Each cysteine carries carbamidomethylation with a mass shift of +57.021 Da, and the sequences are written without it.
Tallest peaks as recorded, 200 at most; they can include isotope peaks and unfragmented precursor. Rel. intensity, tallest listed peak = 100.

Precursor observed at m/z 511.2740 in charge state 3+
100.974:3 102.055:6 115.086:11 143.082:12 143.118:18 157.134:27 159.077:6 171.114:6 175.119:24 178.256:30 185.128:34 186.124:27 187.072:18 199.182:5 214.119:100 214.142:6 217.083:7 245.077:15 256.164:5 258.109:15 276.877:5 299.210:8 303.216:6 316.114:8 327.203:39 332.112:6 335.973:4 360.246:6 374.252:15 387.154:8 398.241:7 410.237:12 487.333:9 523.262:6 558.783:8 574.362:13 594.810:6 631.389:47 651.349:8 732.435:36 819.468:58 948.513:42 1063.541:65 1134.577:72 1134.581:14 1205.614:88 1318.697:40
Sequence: (+43.01)-GILAADESTGSIAKR
Confidence: 85%
Molecular formula: C63H110N20O24; Theoretical neutral mass: 1530.8002 Da; Matched intensity: 89%; Cleavages seen: 13 of 14; Measured neutral mass: 1530.800 Da
Labelled peaks: {"102.06": "immonium E", "115.09": "internal AA-CO", "143.08": "internal AA", "157.13": "internal LA-CO", "159.08": "internal TG", "175.12": "y1", "185.13": "internal LA", "186.12": "a2", "187.07": "internal AD", "214.12": "b2", "217.08": "internal ES", "245.08": "internal DE", "256.16": "internal LAA", "258.11": "internal AAD", "299.21": "a3", "303.22": "y2", "316.11": "internal ADE", "327.20": "b3", "332.11": "internal DES", "374.25": "y3", "387.15": "internal AADE", "398.24": "b4", "410.24": "y8(2+)", "487.33": "y4", "523.26": "y10-H2O(2+)", "558.78": "y11-H2O(2+)", "574.36": "y5", "631.39": "y6", "732.44": "y7", "819.47": "y8", "948.51": "y9", "1063.54": "y10", "1134.58": "y11", "1205.61": "y12", "1318.70": "y13"}

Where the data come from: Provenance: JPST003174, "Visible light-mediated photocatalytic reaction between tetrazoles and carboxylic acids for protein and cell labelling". The study develops a visible light-driven photocatalytic conversion of tetrazoles into nitrile imines that react with carboxylic acids in water, used to label carboxylic acid residues in proteins. Purified model proteins (bovine serum albumin, aldolase, chymotrypsinogen, glutathione S-transferase) and a control versus probe-treated sample were analysed by mass spectrometry to identify labelled sites. The sample: material: aldolase protein. The protease here was trypsin. Spectra were acquired by HCD fragmentation.